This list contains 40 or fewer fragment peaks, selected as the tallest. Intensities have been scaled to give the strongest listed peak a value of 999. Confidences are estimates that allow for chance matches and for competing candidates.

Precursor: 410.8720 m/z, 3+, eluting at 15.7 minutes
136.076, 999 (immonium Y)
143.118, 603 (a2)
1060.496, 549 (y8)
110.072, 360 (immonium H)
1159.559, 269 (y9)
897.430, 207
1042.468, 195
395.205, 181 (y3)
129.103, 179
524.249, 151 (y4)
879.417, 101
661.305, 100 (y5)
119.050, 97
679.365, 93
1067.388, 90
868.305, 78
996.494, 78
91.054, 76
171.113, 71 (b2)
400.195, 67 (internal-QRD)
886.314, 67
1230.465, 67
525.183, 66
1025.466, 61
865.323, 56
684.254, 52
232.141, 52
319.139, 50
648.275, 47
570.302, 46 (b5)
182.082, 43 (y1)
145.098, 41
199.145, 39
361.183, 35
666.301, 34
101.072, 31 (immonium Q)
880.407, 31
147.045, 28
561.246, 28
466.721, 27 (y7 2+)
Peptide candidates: {"AVQRDHEGRY": "99%"}
Mods: none; Chemical formula: C51H79N19O17; Monoisotopic mass: 1229.5901 Da; Intensity explained: 64%; Bond coverage: 7 of 9; Taxon: Homo sapiens; Order not shown by the fragments: R4-D5, G8-R9

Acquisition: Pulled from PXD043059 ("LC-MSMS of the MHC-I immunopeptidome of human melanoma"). Sample: Homo sapiens. Experimental condition: extract: MHC class I immunoprecipitated peptides. The peptides under study were measured in the absence of a protease digestion step. Source instrument: orbitrap.